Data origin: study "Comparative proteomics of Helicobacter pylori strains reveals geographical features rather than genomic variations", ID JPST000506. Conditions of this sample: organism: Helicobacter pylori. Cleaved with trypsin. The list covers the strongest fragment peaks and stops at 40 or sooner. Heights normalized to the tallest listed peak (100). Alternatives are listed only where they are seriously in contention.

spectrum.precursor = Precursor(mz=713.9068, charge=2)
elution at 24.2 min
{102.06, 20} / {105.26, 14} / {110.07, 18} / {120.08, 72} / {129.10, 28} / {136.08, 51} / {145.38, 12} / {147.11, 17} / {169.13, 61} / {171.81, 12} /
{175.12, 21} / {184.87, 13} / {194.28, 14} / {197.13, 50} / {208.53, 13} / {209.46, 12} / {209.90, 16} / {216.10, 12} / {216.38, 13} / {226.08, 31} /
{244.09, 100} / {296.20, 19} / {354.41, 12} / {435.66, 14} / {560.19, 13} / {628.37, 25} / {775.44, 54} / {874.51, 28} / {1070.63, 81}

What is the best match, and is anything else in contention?
ENLPVVFGPVLSR
Est. probability: 0.99

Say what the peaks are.
- a1, 102.06
- imm(F), 120.08
- int PV-CO, 169.13
- y1, 175.12
- int PV, 197.13
- a2, 216.10
- b2-H2O, 226.08
- b2, 244.09
- int PVV, 296.20
- y6, 628.37
- y7, 775.44
- y8, 874.51
- y10, 1070.63

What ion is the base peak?
The ion observed at m/z 244.09 is b2. It represents the first 2 residues (EN), charge 1+.

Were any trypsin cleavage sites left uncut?
Missed sites: 0.